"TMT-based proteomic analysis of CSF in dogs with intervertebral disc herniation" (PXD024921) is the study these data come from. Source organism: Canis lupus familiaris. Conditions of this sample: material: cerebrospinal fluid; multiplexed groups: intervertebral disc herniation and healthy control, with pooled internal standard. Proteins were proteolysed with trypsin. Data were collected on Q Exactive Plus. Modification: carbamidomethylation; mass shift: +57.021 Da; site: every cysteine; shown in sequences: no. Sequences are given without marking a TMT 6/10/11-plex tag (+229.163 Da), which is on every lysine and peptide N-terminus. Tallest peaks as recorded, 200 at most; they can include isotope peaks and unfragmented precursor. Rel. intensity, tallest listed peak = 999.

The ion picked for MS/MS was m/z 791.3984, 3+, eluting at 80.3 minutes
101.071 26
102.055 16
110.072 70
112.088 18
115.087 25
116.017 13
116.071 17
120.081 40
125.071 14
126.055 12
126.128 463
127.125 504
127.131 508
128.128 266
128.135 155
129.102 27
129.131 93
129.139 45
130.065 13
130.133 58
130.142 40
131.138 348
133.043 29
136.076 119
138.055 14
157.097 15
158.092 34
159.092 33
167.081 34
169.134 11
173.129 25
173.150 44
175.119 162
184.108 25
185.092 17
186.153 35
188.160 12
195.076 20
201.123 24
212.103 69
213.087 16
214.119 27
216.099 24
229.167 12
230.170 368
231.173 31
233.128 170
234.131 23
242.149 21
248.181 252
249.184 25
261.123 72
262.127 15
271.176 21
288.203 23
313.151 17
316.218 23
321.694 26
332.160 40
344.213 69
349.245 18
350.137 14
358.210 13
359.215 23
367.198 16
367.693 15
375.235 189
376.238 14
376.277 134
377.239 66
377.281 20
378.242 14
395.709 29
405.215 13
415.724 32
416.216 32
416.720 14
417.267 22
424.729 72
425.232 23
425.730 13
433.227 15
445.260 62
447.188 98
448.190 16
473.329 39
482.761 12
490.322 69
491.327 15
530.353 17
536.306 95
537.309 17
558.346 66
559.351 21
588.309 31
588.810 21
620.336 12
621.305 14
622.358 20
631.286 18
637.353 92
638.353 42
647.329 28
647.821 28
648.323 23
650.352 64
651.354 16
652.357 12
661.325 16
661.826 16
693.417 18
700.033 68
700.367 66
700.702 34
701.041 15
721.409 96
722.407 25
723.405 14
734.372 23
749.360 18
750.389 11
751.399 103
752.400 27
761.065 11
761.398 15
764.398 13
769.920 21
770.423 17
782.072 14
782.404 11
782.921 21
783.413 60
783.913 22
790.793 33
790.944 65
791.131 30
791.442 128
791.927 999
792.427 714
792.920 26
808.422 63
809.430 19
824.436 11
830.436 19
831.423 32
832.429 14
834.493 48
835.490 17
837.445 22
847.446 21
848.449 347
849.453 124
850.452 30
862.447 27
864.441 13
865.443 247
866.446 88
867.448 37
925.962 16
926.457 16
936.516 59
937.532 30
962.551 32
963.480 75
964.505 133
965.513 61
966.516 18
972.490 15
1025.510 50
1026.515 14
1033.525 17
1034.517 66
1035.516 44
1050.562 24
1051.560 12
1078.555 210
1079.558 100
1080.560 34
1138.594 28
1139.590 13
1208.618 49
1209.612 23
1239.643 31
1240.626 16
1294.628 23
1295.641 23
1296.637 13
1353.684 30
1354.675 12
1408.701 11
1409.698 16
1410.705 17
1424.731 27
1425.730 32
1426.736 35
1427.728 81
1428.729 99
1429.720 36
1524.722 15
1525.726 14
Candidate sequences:
#1 FLCTGGVNPYADPNTCK (confidence 99%)
Elemental formula: C98[13C]8H164N24[15N]2O31S2
Theoretical neutral mass: 2371.1706 Da
Precursor error: +1.2 ppm
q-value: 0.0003
Protein match: Complement factor B (CFB, A0A8C0RS56)
Measured neutral mass: 2371.173 Da
Ion assignments: y1 = 376.277; y2 = 536.306; y3 = 637.353; y5 = 848.449; y5++ = 424.729; y6 = 963.480; y7 = 1034.517; y9 = 1294.628; y9++ = 647.821; b1 = 377.239; b2 = 490.322; b3 = 650.352; b4 = 751.399; b5 = 808.422; b6 = 865.443; b7 = 964.505; b8 = 1078.555; b11 = 1409.698; b12 = 1524.722; y4-NH3 = 734.372; y4-H2O++ = 367.198; y5-H2O = 830.436; y5-NH3 = 831.423; y5-H2O++ = 415.724; y5-NH3++ = 416.216; a1 = 349.245; a3 = 622.358; a4 = 723.405; a6 = 837.445; a7 = 936.516; a8 = 1050.562; int. GGV = 214.119; int. TGG = 216.099; int. PNT = 313.151; int. PYA = 332.160; int. YAD = 350.137; int. PYAD = 447.188; imm F = 120.081; imm C(cam) = 133.043; imm Y = 136.076; cleaved tag = 230.170; reporter = 126.128; reporter = 127.125; reporter = 127.131; reporter = 128.128; reporter = 128.135; reporter = 129.131; reporter = 129.139; reporter = 130.133; reporter = 130.142; reporter = 131.138; cleaved tag 13C = 231.173; y1 13C = 377.281; b1 13C = 378.242; y5-NH3++ 13C = 416.720; y5++ 13C = 425.232; y5++ 13C2 = 425.730; int. PYAD 13C = 448.190; b2 13C = 491.327; y2 13C = 537.309; y3 13C = 638.353; y9++ 13C = 648.323; b3 13C = 651.354; b3 13C2 = 652.357; b4 13C = 752.400; b5 13C = 809.430; y5-NH3 13C = 832.429; y5 13C = 849.453; y5 13C2 = 850.452; b6 13C = 866.446; b6 13C2 = 867.448; b7 13C = 965.513; b7 13C2 = 966.516; y7 13C = 1035.516; a8 13C = 1051.560; b8 13C = 1079.558; b8 13C2 = 1080.560; y9 13C = 1295.641; y9 13C2 = 1296.637; b11 13C = 1410.705; b12 13C = 1525.726